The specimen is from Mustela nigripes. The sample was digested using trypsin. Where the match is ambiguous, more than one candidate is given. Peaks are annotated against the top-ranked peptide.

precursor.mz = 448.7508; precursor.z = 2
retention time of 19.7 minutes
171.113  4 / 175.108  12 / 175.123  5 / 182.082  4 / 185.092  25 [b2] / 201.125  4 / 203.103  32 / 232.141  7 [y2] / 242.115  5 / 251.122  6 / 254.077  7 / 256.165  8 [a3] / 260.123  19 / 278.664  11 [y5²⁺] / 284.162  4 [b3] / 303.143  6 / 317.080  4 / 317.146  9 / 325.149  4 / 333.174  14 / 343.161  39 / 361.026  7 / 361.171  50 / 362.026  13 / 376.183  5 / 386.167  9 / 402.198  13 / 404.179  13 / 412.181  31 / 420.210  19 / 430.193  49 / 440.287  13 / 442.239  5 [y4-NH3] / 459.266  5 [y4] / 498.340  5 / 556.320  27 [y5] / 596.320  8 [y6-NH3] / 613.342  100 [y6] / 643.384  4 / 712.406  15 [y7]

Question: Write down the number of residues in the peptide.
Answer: The peptide is 9 residues long.

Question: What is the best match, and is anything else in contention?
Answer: [+42.0106]-AAVGPNLGR [99%]